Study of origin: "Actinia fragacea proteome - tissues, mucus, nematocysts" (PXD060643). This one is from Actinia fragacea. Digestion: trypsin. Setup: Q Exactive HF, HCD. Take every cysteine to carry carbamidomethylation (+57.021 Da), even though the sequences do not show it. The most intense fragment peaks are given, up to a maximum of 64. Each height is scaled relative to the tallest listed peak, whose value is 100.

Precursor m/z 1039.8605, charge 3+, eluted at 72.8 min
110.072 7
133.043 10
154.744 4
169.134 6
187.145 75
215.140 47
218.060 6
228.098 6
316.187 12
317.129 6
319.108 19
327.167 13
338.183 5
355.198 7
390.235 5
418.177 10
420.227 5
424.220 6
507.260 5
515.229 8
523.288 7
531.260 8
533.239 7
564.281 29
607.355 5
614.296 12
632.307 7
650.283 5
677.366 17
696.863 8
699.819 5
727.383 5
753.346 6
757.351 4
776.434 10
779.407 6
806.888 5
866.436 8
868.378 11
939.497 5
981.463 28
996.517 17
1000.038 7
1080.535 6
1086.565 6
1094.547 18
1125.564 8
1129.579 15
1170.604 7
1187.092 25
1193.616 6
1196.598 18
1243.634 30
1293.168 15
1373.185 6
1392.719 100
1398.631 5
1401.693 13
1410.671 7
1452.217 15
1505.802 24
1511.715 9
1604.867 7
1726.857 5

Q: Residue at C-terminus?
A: K, lysine.

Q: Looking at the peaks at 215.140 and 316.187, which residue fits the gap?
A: Difference 101.047, in line with threonine (T) (residue mass 101.048).

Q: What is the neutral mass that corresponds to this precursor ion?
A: Evaluating 3 × (m/z − 1.00728) gives 3116.560 Da.

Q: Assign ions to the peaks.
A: 110.072: immonium H; 133.043: immonium C(cam); 187.145: a2; 215.140: b2; 218.060: internal-GC; 316.187: b3; 317.129: internal-GCV; 319.108: internal-TGC; 338.183: internal-VTH; 355.198: b4-H2O; 418.177: internal-TGCV; 420.227: y3; 507.260: y4; 515.229: b5-H2O; 533.239: b5; 564.281: y5; 614.296: b6-H2O; 632.307: b6; 677.366: y6; 696.863: y13^2; 727.383: b7-H2O; 757.351: b15^2; 776.434: y7; 806.888: b16^2; 939.497: y8; 996.517: y9; 1000.038: y19^2; 1125.564: y10; 1129.579: y22^2; 1187.092: y23^2; 1196.598: y11; 1243.634: y24^2; 1293.168: y25^2; 1373.185: y26^2; 1392.719: y13; 1401.693: y27^2; 1452.217: y28^2; 1505.802: y14; 1604.867: y15

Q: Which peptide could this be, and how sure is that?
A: TLTGCVIDSGDGVTHVIPVAEGYVIGSCIK - 0.99

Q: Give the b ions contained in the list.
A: b2, b3, b5, b6, b15 and b16.

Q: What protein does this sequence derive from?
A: Actin-related protein 3 (LOC116306201, A0A6P8J1Y2, Actinia tenebrosa), residues 162 to 191.